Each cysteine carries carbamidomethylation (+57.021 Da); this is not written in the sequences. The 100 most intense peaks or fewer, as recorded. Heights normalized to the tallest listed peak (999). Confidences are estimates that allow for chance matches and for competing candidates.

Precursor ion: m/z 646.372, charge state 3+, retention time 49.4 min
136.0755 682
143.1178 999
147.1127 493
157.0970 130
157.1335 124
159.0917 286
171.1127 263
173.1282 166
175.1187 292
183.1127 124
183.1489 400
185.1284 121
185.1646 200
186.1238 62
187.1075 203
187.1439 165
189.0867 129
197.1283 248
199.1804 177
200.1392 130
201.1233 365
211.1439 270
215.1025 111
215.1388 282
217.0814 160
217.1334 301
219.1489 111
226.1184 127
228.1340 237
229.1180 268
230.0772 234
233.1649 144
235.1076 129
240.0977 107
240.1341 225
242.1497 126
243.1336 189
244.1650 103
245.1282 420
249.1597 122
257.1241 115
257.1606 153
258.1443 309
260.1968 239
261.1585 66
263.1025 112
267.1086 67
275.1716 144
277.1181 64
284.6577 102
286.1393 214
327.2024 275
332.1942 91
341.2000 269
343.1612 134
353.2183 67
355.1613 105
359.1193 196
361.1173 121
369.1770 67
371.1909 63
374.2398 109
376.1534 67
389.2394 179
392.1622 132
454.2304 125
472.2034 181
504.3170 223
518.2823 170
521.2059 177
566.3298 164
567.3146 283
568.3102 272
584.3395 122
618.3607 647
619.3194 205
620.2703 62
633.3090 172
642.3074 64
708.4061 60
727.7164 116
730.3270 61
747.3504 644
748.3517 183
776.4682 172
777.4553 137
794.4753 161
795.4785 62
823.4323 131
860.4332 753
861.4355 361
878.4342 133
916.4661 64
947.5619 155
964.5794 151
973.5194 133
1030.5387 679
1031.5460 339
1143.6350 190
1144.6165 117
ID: QKDVLPILGIINDELEK, probability 99%
PTMs: none; Theoretical neutral mass: 1936.0881 Da; Explained intensity: 37%; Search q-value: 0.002; Neutral mass: 1936.094 Da
Fragment assignments: y1 (147.1127), b2-NH3 (240.1341), b2 (257.1606), y2-H2O (258.1443), b6-H2O++ (332.1942), b6++ (341.2000), internal IND (343.1612), b3-NH3 (355.1613), internal NDE (359.1193), y3 (389.2394), b4-NH3 (454.2304), internal INDE (472.2034), y4 (518.2823), b5-H2O (566.3298), b5-NH3 (567.3146), b5 (584.3395), y5 (633.3090), y6-NH3 (730.3270), y6 (747.3504), y6 isotope (748.3517), b7-H2O (776.4682), b7-NH3 (777.4553), b7 (794.4753), b7 isotope (795.4785), y7 (860.4332), y7 isotope (861.4355), b9-NH3 (947.5619), b9 (964.5794), y8 (973.5194), y9 (1030.5387), y9 isotope (1031.5460), y10 (1143.6350)

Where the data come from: The proteins were cleaved with trypsin. Acquisition: HCD on Q Exactive.